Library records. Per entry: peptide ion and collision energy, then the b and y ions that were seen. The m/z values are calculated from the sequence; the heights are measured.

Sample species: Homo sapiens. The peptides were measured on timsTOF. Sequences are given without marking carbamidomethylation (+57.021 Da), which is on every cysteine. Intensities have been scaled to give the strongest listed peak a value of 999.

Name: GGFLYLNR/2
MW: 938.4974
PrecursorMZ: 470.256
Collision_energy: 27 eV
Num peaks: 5
289.162 261 y2
402.246 999 y3
565.309 591 y4
678.393 579 y5
825.462 281 y6

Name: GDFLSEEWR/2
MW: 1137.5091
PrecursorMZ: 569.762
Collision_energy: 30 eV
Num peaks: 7
320.124 230 b3
361.198 143 y2
490.241 318 y3
619.283 172 y4
706.315 999 y5
819.400 277 y6
966.468 239 y7

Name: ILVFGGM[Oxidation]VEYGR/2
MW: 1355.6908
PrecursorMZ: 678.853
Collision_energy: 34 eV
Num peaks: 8
326.244 999 b3
524.246 639 y4
623.315 320 y5
827.372 719 y7
884.393 829 y8
1031.462 949 y9
1130.530 370 y10
1243.614 519 y11

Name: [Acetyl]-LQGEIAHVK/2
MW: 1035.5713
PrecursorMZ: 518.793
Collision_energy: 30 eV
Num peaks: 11
246.181 423 y2
284.160 299 b2
383.240 505 y3
454.277 43 y4
470.225 356 b4
567.361 36 y5
583.309 473 b5
696.404 281 y6
753.425 999 y7
791.405 149 b7
881.484 718 y8

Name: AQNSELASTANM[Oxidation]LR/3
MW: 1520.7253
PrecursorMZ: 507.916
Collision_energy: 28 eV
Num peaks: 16
314.146 195 b3
361.187 278 y6++
401.178 316 b4
435.238 163 y3
440.221 530 y8++
530.221 757 b5
549.281 536 y4
620.318 999 y5
643.305 354 b6
714.342 160 b7
721.366 737 y6
801.374 562 b8
808.398 271 y7
879.435 322 y8
992.519 313 y9
1121.562 32 y10

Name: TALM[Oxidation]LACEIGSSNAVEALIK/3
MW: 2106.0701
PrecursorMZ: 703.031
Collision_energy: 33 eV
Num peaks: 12
544.801 999 y11++
546.296 96 b5
573.361 384 y5
617.333 596 b6
672.429 567 y6
777.363 605 b7
857.509 403 y8
906.406 701 b8
944.541 221 y9
1031.573 768 y10
1088.595 538 y11
1490.752 596 y14

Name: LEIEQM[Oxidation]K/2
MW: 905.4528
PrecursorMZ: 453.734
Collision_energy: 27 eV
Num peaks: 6
243.134 34 b2
294.148 283 y2
422.207 327 y3
551.249 212 y4
664.333 999 y5
793.376 227 y6

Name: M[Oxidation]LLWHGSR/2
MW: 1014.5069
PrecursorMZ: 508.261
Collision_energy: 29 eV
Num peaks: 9
261.127 267 b2
319.172 316 y3
374.211 234 b3
456.231 296 y4
560.290 176 b4
642.311 999 y5
697.349 140 b5
755.395 569 y6
868.479 312 y7

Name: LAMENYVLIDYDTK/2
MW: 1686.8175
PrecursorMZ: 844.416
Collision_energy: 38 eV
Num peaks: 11
316.169 340 b3
526.251 233 y4
559.254 999 b5
641.278 708 y5
754.362 495 y6
867.446 242 y7
934.470 242 b8
966.514 854 y8
1047.554 320 b9
1129.578 621 y9
1243.620 223 y10

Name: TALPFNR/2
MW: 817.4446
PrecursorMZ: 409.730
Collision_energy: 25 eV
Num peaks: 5
286.176 244 b3
436.230 379 y3
533.283 999 y4
646.367 458 y5
717.404 252 y6

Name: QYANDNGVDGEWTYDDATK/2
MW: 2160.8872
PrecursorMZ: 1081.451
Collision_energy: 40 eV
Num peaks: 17
292.129 729 b2
363.166 999 b3
434.225 484 y4
549.251 468 y5
592.236 460 b5
706.279 436 b6
712.315 642 y6
813.362 738 y7
862.369 373 b8
977.396 500 b9
999.442 753 y8
1163.460 404 b11
1185.506 222 y10
1300.533 484 y11
1399.601 198 y12
1570.666 516 y14
1685.693 325 y15

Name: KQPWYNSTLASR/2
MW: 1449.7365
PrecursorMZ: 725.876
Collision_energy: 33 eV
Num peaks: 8
257.161 569 b2
333.188 999 y3
547.320 486 y5
748.395 520 y7
911.458 472 y8
1097.537 326 y9
1194.590 416 y10
1322.649 555 y11

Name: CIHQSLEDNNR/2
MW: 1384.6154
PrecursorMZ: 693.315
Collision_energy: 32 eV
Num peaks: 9
403.205 693 y3
411.181 999 b3
518.232 893 y4
539.240 839 b4
847.390 453 y7
868.398 493 b7
975.449 972 y8
983.425 426 b8
1112.508 613 y9